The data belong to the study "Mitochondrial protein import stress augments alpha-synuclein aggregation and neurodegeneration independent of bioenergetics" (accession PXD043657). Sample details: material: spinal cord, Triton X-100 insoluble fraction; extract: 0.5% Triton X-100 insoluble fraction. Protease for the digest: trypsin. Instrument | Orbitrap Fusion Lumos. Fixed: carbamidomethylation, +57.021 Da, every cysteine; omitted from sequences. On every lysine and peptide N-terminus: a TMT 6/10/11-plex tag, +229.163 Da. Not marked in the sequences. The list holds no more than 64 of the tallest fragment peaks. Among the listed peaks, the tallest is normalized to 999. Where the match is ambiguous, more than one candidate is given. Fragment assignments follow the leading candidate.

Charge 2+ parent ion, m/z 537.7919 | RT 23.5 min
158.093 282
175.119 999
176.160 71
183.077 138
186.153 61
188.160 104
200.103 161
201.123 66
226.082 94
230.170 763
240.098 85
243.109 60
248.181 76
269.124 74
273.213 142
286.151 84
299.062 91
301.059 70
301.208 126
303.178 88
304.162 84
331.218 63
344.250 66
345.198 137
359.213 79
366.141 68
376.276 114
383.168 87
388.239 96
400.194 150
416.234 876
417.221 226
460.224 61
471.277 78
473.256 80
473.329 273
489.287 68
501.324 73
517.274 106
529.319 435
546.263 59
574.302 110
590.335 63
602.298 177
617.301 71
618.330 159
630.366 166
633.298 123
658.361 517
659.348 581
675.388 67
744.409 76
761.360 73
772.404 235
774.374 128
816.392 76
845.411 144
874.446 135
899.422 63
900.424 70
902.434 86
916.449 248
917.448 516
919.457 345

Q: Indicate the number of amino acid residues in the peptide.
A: Its length is 7 residues.

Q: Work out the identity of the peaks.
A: 175.119 y1 +R | 303.178 y2 +Q | 417.221 y3 +N | 546.263 y4 +E | 659.348 y5 +L | 774.374 y6 +D | 301.208 b1 +A | 416.234 b2 +D | 529.319 b3 +L | 658.361 b4 +E | 772.404 b5 +N | 158.093 y1-NH3 | 286.151 y2-NH3 | 400.194 y3-NH3 | 273.213 a1 | 388.239 a2 | 501.324 a3 | 630.366 a4 | 744.409 a5 | 243.109 internal NQ | 230.170 whole tag

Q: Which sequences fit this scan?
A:
#1 ADLENQR | very high, 99%

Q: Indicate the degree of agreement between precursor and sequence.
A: The calculated m/z comes out at 537.7907, for an error of +2.3 ppm.

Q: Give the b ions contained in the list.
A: b1, b2, b3, b4 and b5.

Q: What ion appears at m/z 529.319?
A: The ion b3 accounts for m/z 529.319: the first 3 residues (ADL), charge 1+.

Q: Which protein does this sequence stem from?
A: Ras-related protein R-Ras (Rras, P10833), residues 144 to 150.